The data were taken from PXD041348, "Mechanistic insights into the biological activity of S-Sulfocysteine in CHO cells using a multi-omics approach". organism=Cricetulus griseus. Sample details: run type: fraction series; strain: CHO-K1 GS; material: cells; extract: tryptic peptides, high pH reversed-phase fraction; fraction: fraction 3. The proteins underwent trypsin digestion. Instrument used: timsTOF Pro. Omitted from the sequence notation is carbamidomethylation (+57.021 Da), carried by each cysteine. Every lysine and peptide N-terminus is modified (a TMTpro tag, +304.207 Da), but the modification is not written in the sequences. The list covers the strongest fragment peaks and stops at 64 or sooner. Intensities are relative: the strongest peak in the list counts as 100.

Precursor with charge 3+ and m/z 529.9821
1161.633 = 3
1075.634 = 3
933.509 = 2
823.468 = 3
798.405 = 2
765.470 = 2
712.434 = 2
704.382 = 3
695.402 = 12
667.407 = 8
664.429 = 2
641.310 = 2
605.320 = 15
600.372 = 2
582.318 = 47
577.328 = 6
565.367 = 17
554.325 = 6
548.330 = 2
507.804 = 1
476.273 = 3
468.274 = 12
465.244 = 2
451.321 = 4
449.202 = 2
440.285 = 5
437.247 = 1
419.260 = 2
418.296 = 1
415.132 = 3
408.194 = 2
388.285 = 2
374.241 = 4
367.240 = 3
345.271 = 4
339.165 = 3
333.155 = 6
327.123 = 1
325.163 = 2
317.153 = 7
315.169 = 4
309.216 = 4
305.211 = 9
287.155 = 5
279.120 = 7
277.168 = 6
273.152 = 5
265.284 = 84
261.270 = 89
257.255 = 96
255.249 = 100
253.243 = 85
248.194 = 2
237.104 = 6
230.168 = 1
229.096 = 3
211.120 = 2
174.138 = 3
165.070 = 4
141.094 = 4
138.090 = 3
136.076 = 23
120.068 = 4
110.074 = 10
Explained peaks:
| m/z | ion |
|---|---|
| 136.08 | immonium Y |
| 305.21 | tag ion |
| 374.24 | y4-H2O²⁺ |
| 440.29 | a1 |
| 451.32 | y1 |
| 468.27 | b1 |
| 548.33 | y2-NH3 |
| 554.33 | a2 |
| 565.37 | y2 |
| 582.32 | b2 |
| 664.43 | y3 |
| 667.41 | a3 |
| 695.40 | b3 |
| 765.47 | y4 |
| 823.47 | b4 |
Putative peptide: YNLQTVNK (99%)
Modifications: only the fixed ones | Calculated monoisotopic mass: 1586.9277 Da | Mass error: -2.1 ppm | Intensity explained: 20% | Protein: Myb-binding protein 1A isoform X3 (Mybbp1a, A0A9J7GDD4) | Location: 117-124 | Species: Cricetulus griseus | Observed mass: 1586.924 Da | Order taken from the database: none